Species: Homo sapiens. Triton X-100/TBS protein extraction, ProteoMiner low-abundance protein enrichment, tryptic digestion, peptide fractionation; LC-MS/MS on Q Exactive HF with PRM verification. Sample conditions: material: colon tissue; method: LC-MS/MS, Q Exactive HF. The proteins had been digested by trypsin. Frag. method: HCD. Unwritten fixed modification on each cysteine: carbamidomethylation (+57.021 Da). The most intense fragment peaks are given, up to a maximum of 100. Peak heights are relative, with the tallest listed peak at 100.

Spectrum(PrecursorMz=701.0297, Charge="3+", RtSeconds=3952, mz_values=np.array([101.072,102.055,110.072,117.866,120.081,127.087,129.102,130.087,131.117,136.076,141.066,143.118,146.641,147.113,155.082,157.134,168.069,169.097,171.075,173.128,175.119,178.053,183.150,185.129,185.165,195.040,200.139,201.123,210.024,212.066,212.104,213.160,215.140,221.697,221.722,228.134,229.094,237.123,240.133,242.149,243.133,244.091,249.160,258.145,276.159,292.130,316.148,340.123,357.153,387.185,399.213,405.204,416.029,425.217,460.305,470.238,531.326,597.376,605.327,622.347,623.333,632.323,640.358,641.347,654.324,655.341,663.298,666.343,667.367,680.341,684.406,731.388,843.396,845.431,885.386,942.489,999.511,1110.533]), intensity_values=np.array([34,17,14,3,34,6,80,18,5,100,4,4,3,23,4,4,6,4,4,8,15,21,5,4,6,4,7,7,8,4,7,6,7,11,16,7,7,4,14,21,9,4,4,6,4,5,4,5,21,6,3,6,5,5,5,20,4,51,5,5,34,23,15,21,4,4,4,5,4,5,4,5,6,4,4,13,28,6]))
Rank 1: NNQLVAGYLQGPNVNLEEK at M+1
Conf.: very likely
Mods: none
Elemental formula: C91H146N26O31
Theoretical neutral mass: 2099.0647 Da
Bond coverage: 11 of 18
Taxon: Homo sapiens
Observed mass: 2100.067 Da (M+1 peak)
What each peak is:
101.072  imm(Q)
102.055  imm(E)
129.102  y1-18
130.087  y1-17
136.076  imm(Y)
147.113  y1
212.066  b2-17
228.134  int(VAG)
229.094  b2
258.145  y2-18
276.159  y2
292.130  int(AGY)
340.123  b3-17
357.153  b3
387.185  y3-18
405.204  y3
425.217  int(PNVN)
470.238  b4
632.323  y5
680.341  b7-17
731.388  y6
843.396  b8-17
845.431  y7
942.489  y8
999.511  y9
1110.533  y10-17